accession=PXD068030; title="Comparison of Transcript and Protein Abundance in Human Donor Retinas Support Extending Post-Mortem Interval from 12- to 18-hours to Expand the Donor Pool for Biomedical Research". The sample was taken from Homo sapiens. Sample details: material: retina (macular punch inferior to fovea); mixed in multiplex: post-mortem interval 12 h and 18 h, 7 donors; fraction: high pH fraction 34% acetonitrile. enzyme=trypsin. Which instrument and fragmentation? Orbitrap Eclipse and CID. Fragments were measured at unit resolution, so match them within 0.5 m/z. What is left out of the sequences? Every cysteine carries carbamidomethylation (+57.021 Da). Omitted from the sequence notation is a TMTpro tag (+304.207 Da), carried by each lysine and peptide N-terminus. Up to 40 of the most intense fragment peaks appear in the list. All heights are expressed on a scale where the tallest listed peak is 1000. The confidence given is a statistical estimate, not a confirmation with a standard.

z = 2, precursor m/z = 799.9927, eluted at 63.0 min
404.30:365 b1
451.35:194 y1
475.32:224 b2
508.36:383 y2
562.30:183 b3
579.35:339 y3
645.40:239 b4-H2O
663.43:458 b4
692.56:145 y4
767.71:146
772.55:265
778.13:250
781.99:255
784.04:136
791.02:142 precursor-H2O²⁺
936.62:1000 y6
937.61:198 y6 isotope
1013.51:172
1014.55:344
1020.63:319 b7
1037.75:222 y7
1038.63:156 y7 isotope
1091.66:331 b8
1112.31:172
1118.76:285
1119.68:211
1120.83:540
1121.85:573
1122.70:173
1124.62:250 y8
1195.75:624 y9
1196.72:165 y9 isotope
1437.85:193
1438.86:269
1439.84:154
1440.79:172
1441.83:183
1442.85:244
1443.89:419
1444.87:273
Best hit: VASTPFLAGK
Estimated confidence: 0.99
Modified residues: only the fixed ones | Chemical formula: C62[13C]14H125N13[15N]4O19 | Error: +1.2 ppm | Matched intensity: 52% | Organism: Homo sapiens | Observed mass: 1597.971 Da | Order taken from the database: P5-F6